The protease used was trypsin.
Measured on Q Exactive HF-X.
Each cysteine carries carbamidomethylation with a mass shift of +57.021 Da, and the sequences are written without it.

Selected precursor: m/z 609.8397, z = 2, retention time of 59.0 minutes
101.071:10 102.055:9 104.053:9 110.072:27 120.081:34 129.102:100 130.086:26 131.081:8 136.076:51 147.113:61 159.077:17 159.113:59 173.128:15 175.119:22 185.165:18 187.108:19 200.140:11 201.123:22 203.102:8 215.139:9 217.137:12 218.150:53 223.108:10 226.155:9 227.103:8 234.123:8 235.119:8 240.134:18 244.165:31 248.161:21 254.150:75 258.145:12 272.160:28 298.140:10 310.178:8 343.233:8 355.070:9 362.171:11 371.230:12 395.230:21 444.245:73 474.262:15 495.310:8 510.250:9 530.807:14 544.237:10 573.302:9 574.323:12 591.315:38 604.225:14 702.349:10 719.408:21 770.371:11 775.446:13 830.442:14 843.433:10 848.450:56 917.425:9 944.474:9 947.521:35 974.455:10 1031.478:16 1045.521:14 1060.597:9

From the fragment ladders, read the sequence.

A precursor at m/z 609.8397 with charge 2+ means a neutral mass of 1217.665 Da.

Beginning at water plus a proton (19.018), read the y ions from the C-terminus:
y1 147.113: +128.095 = K
y2 218.150: +71.037 = A
y4 444.245: +226.095 = a gap, perhaps E + P
y5 591.315: +147.070 = F
y6 719.408: +128.093 = K
y7 848.450: +129.042 = E
y8 947.521: +99.071 = V
y9 1060.597: +113.076 = L/I
From the final y ion to the full peptide (MH+): 158.08 = a gap, perhaps A + S, or G + T

The b series goes from the N-terminus, and its starting value is a proton (1.007):
b2 159.077: +158.070 = a gap, perhaps A + S, or G + T
b3 272.160: +113.083 = L/I
b4 371.230: +99.070 = V
b? 775.446: +404.216 = an unresolved gap

So far the sequence reads <158.070>LVEKF<226.095>AK, with masses in place of the unread parts. L is written for L/I.

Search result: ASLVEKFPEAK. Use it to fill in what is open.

158.070 = AS (calculated 158.069)
226.095 = PE (calculated 226.095)
Peptide mass: 1217.666 Da (calculated).

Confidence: 99%
Assignments:
- 102.055: imm E
- 120.081: imm F
- 129.102: y1-H2O
- 130.086: y1-NH3
- 131.081: a2
- 147.113: y1
- 159.077: b2
- 200.140: y2-H2O
- 201.123: y2-NH3
- 218.150: y2
- 227.103: internal PE
- 240.134: internal EK-H2O
- 244.165: a3
- 254.150: b3-H2O
- 258.145: internal EK
- 272.160: b3
- 298.140: internal PEA
- 343.233: a4
- 371.230: b4
- 444.245: y4
- 474.262: y8++
- 530.807: y9++
- 573.302: y5-H2O
- 574.323: y10++
- 591.315: y5
- 719.408: y6
- 775.446: b7
- 830.442: y7-H2O
- 848.450: y7
- 947.521: y8
- 1060.597: y9